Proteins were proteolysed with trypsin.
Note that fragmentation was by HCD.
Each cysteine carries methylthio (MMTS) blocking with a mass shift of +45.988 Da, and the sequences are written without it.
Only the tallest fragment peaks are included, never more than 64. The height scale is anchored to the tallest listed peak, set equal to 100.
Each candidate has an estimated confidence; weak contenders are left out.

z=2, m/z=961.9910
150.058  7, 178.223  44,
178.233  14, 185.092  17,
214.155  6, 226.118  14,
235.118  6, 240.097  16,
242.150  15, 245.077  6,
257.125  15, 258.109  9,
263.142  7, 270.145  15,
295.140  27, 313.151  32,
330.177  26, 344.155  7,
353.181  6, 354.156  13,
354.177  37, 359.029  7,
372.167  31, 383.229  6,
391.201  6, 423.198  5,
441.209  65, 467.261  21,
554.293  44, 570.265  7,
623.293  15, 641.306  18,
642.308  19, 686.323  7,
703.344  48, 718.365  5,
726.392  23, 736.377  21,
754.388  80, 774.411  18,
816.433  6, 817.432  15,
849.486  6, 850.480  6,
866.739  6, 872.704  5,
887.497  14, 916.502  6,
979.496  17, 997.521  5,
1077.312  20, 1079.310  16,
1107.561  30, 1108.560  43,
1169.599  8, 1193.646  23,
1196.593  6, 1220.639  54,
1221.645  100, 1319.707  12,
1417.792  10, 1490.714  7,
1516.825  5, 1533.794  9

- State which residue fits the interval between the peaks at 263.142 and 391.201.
  Between the peaks lies a gap of 128.059, matching glutamine (Q), for which the residue mass is 128.059.

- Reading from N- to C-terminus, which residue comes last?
  The residue is methionine (M).

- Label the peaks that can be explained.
  150.058: y1
263.142: y2
270.145: PTA internal
295.140: PSQ-H2O internal
313.151: PSQ internal
344.155: SQQ internal
354.156: b3-H2O
354.177: PQQ internal
372.167: b3
383.229: PTAL internal
391.201: y3
423.198: SHPT internal
441.209: PSQQ internal
467.261: LPQQ internal
554.293: PSQQL internal
570.265: b5
623.293: b6-H2O
641.306: b6
686.323: y6-NH3
703.344: y6
726.392: a7
736.377: b7-H2O
754.388: b7
816.433: y7
979.496: b9
1107.561: b10
1169.599: y10
1220.639: b11
1533.794: y14-H2O

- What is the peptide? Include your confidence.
  FSHPTALPQQLPSQQLM
Confidence: 99%
Also possible: -